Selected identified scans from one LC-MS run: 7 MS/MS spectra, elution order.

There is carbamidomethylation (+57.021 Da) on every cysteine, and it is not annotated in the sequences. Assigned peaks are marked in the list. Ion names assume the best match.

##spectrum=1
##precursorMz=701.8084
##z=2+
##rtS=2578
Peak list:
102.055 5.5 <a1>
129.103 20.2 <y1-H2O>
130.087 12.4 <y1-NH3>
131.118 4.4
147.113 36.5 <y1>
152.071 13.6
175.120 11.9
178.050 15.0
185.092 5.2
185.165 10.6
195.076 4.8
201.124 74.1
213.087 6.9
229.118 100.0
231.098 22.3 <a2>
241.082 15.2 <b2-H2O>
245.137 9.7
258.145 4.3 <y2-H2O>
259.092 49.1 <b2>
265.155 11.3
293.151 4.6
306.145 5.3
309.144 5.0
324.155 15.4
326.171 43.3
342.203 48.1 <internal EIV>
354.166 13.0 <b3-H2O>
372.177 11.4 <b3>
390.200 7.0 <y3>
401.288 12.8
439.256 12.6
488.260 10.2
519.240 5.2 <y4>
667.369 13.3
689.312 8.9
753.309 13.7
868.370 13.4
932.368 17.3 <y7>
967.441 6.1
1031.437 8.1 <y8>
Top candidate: EEIVYSM(+31.99)ENEK
Confidence: fairly high

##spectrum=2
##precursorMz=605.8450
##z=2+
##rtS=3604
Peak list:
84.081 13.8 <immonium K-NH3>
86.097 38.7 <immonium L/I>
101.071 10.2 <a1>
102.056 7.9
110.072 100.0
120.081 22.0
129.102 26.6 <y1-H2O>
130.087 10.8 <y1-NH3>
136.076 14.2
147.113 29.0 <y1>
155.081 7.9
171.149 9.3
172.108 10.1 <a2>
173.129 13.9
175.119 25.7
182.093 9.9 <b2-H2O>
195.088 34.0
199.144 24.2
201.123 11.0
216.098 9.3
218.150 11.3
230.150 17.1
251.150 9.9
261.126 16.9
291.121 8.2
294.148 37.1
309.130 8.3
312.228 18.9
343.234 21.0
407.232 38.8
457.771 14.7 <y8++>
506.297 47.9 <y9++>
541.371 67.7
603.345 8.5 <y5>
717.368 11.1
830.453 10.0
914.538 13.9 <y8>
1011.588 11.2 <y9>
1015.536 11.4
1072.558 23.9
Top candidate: QAPPTISQQLK
Confidence: fairly high

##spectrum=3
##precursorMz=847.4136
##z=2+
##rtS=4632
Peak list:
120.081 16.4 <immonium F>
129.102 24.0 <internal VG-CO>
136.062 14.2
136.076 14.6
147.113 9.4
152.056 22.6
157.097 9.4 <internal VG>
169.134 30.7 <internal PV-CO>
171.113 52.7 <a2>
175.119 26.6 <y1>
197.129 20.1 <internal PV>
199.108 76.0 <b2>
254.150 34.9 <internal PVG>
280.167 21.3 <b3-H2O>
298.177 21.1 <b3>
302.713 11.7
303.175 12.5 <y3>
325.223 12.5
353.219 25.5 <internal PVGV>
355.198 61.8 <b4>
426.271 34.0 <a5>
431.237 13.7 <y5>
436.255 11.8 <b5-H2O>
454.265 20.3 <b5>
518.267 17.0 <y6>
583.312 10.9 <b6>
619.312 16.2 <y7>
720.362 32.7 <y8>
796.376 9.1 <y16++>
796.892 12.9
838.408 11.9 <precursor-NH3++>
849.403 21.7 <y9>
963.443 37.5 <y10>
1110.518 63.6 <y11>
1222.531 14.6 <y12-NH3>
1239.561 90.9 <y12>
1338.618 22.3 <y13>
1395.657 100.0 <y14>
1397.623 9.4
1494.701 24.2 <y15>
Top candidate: TPVGVEFNETTSGAGAR via the M+1 peak
Confidence: high

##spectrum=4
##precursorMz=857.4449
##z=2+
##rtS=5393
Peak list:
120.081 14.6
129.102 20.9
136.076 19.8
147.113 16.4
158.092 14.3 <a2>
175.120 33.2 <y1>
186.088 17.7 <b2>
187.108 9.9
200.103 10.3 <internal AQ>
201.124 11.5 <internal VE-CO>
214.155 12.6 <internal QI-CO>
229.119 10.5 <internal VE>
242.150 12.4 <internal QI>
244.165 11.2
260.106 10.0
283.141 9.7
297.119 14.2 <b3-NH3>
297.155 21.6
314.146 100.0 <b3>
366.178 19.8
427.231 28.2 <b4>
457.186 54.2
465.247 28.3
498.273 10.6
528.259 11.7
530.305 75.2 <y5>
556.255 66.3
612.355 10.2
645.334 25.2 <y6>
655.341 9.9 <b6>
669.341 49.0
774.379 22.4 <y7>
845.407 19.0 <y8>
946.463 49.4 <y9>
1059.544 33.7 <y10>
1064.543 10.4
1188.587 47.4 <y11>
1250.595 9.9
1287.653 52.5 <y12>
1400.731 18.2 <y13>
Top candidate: NAQIVEITAEN(+0.98)GAQVR
Confidence: high

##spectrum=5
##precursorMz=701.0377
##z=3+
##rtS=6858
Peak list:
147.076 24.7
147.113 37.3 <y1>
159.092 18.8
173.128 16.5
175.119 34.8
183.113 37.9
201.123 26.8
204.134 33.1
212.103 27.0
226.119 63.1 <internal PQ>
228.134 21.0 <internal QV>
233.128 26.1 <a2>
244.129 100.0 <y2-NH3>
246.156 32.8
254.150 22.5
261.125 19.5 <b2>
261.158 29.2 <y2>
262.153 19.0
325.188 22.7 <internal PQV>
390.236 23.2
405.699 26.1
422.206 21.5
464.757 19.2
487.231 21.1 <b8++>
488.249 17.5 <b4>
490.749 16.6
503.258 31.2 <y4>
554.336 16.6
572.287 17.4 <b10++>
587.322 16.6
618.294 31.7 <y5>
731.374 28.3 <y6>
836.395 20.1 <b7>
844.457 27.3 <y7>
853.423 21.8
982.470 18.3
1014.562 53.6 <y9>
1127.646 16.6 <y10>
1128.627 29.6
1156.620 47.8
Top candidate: YPQVYANHLGIIIDNQNK via the M+1 peak
Confidence: high

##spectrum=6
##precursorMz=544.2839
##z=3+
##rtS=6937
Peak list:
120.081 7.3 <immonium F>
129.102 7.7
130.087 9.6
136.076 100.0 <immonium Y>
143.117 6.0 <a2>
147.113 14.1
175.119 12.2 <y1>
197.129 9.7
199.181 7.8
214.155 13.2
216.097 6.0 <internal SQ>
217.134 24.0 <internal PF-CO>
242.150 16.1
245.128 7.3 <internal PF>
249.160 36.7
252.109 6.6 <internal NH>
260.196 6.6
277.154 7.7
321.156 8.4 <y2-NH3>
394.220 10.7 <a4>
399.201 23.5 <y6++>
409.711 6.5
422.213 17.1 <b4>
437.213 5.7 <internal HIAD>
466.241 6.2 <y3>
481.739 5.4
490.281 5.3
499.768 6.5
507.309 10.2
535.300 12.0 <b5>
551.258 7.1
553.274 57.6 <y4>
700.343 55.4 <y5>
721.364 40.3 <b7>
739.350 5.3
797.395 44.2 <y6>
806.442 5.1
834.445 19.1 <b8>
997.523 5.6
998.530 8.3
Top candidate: GLNHIADLPFSQYR
Confidence: high

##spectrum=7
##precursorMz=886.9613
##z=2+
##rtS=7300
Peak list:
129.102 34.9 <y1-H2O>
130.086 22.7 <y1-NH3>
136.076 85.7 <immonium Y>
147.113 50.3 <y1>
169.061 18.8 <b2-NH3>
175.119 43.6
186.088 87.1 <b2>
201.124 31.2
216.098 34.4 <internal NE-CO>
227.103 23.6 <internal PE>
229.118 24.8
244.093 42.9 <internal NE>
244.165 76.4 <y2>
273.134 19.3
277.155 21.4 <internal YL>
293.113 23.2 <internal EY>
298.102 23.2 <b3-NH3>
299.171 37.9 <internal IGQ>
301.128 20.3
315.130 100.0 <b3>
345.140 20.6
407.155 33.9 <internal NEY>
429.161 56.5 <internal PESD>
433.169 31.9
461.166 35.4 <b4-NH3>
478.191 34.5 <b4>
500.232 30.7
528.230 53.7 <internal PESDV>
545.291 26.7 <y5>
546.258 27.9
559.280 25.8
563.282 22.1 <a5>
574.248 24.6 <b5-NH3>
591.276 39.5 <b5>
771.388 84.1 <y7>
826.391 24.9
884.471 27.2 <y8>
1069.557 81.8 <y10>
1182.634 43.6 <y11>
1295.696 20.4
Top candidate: ANEYLIGQLPESDVPK
Confidence: high

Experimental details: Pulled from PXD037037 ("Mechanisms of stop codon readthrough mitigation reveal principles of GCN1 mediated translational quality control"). Species listed for the study: Caenorhabditis elegans and Homo sapiens. The enzyme used for digestion was trypsin. The mass spectrometer used was Q Exactive HF, with HCD as the fragmentation method.